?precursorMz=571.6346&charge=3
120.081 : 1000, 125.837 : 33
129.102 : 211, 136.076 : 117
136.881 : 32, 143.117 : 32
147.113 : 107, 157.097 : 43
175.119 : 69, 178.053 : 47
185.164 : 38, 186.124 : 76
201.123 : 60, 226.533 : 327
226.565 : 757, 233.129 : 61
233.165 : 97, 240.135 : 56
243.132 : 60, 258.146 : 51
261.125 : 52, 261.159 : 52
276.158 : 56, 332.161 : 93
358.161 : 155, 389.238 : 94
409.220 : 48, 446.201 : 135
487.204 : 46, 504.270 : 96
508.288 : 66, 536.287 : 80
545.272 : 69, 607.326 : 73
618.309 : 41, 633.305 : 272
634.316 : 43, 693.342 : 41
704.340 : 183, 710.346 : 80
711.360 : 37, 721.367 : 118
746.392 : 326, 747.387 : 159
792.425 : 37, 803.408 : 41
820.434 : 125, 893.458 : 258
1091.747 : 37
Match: KFPYANVFLEDLEK 0.99
Calculated mass: 1711.8821 Da | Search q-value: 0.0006 | Protein: ABC transporter substrate-binding protein (CBS1_05560, A0ABX5QRY7) | Species: Fervidobacterium changbaicum | Measured neutral mass: 1711.882 Da | Residues the ladder does not order: K1-Y4
Identified fragments: y1 147.113 | y2 276.158 | y3 389.238 | y4 504.270 | y5 633.305 | y6 746.392 | y7 893.458 | b4 536.287 | b5 607.326 | b6 721.367 | b7 820.434 | y1-H2O 129.102 | y2-H2O 258.146 | y9-NH3++ 545.272 | b6-NH3 704.340 | b7-NH3 803.408 | a4 508.288 | internal PY-CO 233.129 | internal FL-CO 233.165 | internal LE 243.132 | internal PY 261.125 | internal FL 261.159 | internal PYA 332.161 | internal LED 358.161 | internal PYAN 446.201 | internal EDLE 487.204 | immonium F 120.081 | immonium Y 136.076

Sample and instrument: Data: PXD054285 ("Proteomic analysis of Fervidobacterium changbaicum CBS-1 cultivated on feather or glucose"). In terms of species, the sample is from Fervidobacterium changbaicum. Experimental condition: strain: CBS-1; genome: CP026721. Enzymatic digestion was performed using trypsin. The instrument used was Orbitrap Exploris 480.